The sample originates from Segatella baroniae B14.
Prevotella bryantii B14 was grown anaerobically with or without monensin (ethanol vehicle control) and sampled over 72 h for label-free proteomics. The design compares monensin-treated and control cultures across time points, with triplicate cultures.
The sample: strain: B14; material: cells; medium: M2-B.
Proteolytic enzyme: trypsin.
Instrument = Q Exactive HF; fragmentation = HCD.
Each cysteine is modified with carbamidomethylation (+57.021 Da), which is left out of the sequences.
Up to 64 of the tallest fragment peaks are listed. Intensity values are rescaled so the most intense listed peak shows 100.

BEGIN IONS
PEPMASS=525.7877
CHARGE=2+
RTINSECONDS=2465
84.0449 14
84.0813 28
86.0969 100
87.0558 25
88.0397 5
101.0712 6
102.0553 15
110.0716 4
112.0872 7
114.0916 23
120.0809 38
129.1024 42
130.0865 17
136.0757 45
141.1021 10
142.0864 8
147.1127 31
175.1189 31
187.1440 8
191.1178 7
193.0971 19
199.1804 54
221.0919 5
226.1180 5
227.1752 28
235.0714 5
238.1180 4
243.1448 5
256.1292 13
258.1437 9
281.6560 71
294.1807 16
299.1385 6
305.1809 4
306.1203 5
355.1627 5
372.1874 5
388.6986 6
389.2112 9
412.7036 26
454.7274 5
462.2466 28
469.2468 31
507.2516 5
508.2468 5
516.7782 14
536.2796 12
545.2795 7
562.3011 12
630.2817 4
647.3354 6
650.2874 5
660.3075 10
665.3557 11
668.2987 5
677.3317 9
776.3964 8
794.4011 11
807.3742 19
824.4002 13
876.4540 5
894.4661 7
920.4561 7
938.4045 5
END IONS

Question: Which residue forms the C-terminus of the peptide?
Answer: It is arginine (R).

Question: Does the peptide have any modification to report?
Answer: Modifications to report: none.

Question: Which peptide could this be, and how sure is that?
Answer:
- ILFDSGSRR: confident, 99%

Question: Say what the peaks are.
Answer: [(86.0969, "imm L/I"), (88.0397, "imm D"), (112.0872, "imm R-NH3"), (120.0809, "imm F"), (175.1189, "y1"), (199.1804, "a2"), (227.1752, "b2"), (281.6560, "y5++"), (412.7036, "y7++"), (469.2468, "y8++"), (516.7782, "precursor-H2O++"), (545.2795, "y5-NH3"), (562.3011, "y5"), (660.3075, "y6-NH3"), (677.3317, "y6"), (807.3742, "y7-NH3"), (824.4002, "y7"), (876.4540, "b8"), (920.4561, "y8-NH3")]

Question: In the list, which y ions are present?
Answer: y1, y5, y6, y7 and y8.

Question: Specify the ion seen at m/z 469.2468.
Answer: The peak at m/z 469.2468 is the ion y8++, which here means the last 8 residues (LFDSGSRR), charge 2+.

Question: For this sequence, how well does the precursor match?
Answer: By calculation the m/z is 525.7882, which means an error of -0.9 ppm.

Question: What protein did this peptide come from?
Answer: Aspartyl protease (PBR_1656, D8DVP8), residues 190 to 198.